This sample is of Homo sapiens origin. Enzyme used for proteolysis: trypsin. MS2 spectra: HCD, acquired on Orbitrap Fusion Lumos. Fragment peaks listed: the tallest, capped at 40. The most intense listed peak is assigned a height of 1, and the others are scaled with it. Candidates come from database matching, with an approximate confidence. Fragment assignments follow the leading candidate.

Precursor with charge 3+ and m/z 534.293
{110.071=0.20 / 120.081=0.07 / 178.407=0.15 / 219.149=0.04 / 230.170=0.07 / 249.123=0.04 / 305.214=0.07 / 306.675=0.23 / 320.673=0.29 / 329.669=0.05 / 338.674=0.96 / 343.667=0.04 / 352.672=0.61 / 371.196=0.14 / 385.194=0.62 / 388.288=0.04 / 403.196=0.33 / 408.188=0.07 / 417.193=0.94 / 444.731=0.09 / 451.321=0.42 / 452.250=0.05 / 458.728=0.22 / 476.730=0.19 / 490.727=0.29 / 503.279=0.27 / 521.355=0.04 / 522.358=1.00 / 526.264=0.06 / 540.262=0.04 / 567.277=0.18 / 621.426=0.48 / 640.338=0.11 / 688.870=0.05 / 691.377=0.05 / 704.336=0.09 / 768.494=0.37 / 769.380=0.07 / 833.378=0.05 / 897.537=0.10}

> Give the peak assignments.
451.321 → y1+
522.358 → y2+
621.426 → y3+
768.494 → y4+
897.537 → y5+
452.250 → b1+
567.277 → b2+
704.336 → b3+
352.672 → b3++
833.378 → b4+
417.193 → b4++
490.727 → b5++
540.262 → b6++
503.279 → b2-CH4SO+
640.338 → b3-CH4SO+
343.667 → b3-H2O++
769.380 → b4-CH4SO+
408.188 → b4-H2O++
110.071 → immonium H
120.081 → immonium F
305.214 → tag ion

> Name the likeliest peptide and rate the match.
(tmtpro)-M(ox)DHEFVAK(tmtpro)
Probability: 99%

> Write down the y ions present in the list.
y1, y2, y3, y4 and y5.

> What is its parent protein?
Mediator of RNA polymerase II transcription subunit 18 (MED18, Q9BUE0), residues 125 to 132.

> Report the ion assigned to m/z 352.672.
m/z 352.672 = b3++; the first 3 residues (MDH), charge 2+.